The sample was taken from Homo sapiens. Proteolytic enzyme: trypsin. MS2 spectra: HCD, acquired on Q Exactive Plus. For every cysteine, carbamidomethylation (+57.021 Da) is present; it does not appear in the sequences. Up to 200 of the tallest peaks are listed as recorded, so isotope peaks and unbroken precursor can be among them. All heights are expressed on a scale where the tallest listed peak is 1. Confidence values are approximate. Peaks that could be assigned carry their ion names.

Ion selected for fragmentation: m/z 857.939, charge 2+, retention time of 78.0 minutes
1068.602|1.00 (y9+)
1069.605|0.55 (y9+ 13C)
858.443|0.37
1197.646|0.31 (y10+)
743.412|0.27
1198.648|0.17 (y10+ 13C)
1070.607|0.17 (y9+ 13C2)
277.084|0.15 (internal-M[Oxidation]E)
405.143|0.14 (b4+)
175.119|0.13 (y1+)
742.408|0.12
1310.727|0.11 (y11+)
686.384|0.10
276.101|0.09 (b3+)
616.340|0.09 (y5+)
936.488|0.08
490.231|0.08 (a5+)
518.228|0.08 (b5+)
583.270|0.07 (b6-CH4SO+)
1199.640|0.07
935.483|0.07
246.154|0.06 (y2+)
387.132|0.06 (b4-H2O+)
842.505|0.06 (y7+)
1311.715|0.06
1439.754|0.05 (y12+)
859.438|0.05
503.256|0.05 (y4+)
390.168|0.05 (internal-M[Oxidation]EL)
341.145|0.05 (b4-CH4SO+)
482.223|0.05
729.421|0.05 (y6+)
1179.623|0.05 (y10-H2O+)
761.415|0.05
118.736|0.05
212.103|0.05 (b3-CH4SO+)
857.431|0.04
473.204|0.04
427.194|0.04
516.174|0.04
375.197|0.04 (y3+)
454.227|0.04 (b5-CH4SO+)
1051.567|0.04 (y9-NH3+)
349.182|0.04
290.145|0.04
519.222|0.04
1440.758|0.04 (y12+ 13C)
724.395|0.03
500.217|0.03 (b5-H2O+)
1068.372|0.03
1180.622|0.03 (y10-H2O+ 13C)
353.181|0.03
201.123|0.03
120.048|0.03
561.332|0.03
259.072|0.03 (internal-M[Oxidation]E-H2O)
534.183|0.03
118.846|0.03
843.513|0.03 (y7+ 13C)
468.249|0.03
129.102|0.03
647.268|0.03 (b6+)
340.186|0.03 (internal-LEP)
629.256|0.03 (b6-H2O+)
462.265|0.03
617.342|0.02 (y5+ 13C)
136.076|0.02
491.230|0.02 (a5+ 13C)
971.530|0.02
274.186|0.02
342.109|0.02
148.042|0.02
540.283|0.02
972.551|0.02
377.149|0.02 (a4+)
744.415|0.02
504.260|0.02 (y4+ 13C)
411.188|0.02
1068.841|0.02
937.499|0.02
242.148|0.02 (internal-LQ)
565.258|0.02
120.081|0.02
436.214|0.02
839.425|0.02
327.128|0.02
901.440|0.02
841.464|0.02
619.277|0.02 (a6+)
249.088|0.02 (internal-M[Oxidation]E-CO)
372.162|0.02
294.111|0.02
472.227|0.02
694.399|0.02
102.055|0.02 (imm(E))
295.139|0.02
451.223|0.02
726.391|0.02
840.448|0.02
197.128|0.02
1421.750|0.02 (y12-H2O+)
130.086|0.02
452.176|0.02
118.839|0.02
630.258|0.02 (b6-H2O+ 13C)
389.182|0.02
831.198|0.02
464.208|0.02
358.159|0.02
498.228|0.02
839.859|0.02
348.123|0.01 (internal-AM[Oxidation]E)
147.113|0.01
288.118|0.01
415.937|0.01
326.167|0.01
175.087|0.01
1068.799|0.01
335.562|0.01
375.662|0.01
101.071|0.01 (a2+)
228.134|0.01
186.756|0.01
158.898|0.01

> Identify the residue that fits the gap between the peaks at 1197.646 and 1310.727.
Peak-to-peak difference 113.081; matches leucine or isoleucine (L/I), residue mass 113.084.

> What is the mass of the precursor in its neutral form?
Neutral mass: 1713.863 Da; formula: (m/z − 1.00728) × 2.

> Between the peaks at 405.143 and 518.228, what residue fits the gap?
The interval measures 113.085 and matches leucine or isoleucine (L/I), residue mass 113.084.

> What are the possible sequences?
- GAM[Oxidation]ELEPELLLQEAR: very high